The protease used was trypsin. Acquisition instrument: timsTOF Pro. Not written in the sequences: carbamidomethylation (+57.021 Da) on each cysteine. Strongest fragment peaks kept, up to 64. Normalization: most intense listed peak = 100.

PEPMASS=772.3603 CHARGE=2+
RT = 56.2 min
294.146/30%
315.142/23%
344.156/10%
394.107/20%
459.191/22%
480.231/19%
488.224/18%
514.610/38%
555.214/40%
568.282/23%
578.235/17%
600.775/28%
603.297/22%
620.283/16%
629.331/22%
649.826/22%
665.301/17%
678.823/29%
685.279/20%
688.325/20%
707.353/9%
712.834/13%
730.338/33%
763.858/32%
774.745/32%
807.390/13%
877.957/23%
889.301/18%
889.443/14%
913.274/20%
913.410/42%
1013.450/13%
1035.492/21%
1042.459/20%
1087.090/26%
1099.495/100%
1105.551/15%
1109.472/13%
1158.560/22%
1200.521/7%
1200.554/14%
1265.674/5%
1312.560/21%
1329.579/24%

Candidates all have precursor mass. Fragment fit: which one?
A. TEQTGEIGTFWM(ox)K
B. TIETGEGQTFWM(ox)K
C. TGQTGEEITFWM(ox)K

Choice B (TIETGEGQTFWM(ox)K). Count the b and y ions that match: 2 for A, 10 for B and 3 for C.

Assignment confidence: 0.99
Fragment annotation:
- 294.146: y2+
- 480.231: y3+
- 600.775: y10++
- 665.301: y11++
- 688.325: b7+
- 712.834: y12-H2O++
- 763.858: precursor-NH3++
- 913.410: y7+
- 1035.492: y9-CH4SO+
- 1042.459: y8+
- 1099.495: y9+
- 1200.521: y10+
- 1312.560: y11-NH3+
- 1329.579: y11+